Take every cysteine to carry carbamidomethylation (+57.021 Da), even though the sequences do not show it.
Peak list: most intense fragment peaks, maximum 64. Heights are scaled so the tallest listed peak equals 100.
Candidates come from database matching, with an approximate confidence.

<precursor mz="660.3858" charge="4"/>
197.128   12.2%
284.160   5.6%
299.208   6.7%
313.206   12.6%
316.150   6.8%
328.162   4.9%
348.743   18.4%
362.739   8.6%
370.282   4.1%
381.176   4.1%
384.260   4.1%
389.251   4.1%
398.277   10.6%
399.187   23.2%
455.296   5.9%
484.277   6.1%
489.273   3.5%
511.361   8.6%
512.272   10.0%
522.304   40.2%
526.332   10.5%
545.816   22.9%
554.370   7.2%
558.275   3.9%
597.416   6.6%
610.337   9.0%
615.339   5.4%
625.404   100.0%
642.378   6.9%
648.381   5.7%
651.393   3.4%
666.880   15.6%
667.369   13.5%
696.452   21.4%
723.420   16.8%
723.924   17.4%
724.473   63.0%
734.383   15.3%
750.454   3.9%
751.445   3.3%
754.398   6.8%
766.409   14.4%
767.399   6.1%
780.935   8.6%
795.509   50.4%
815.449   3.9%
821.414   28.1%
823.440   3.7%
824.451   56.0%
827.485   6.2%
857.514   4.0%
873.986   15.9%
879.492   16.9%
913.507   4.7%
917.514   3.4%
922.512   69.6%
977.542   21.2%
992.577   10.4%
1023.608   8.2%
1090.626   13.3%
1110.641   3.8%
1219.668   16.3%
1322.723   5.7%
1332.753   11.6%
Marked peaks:
mz,ion
197.128,internal-PV
284.160,internal-PVS
299.208,internal-AAK(+28.03)
313.206,b6^2
316.150,internal-SDI
362.739,b7^2
370.282,a4
384.260,internal-K(+28.03)LN
389.251,b8-18^2
398.277,b4
399.187,internal-PVSD
455.296,internal-AK(+28.03)LN
489.273,y8^2
511.361,b5
512.272,internal-PVSDI
522.304,y4
545.816,y9^2
610.337,y10^2
615.339,y16^3
625.404,b6
666.880,y11^2
723.420,y12^2
723.924,y12^2+i
724.473,b7
734.383,y6
780.935,y13^2
795.509,b8
815.449,y14-18^2
821.414,y7
824.451,y14^2
873.986,y15^2
913.507,y16-18^2
922.512,y16^2
977.542,y8
1090.626,y9
1219.668,y10
1332.753,y11
Best hit: VAAK(+28.03)LNVAPVSDIIEIK(+28.03)SPDTFVR
Posterior probability: 85%
Calculated mass: 2637.5105 Da; Mass error: +1.3 ppm; Matched intensity: 78%; Bond coverage: 16 of 23; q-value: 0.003; Protein match: Electron transfer flavoprotein subunit alpha, mitochondrial (Etfa, Q99LC5); Protein positions: 123-146; Precursor neutral mass: 2637.514 Da

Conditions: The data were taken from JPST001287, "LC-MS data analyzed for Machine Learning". The sample derives from Mus musculus. Sample details: strain: C57BL/6; material: liver; health: healthy adult male; extract: tryptic and Lys-C peptides; mix: light and heavy dimethyl-labelled liver digest 1:1. The digest was prepared with trypsin. The mass spectrometer used for acquisition was Q Exactive.